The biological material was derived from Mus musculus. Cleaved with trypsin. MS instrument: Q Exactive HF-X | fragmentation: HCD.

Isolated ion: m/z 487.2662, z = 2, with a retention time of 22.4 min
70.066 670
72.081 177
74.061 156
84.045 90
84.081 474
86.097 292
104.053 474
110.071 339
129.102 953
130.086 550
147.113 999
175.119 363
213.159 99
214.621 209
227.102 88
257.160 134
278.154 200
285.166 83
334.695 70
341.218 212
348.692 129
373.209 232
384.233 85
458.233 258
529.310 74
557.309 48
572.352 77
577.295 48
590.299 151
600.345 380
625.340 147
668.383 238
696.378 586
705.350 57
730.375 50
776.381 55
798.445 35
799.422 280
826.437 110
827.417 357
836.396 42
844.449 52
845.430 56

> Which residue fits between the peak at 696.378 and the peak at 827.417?
gap=131.039; residue=methionine (M); residue mass=131.040

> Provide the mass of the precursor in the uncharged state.
Using (m/z − 1.00728) × 2, the mass is 972.518 Da.

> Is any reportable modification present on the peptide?
No, nothing to report.

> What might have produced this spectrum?
AGRVPSGAMK - firm

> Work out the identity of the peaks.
[(70.066, "imm. P"), (72.081, "imm. V"), (84.081, "imm. K-NH3"), (104.053, "imm. M"), (129.102, "y1-H2O"), (130.086, "y1-NH3"), (147.113, "y1"), (278.154, "y2"), (285.166, "b3"), (348.692, "b8++"), (384.233, "b4"), (590.299, "y6"), (625.340, "b7"), (668.383, "a8"), (696.378, "b8"), (799.422, "a9"), (827.417, "b9")]

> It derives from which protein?
Myc-associated zinc finger protein (Maz, P56671), residues 217 to 226.

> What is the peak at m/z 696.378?
The peak at m/z 696.378 is the ion b8, which here means the first 8 residues (AGRVPSGA), charge 1+.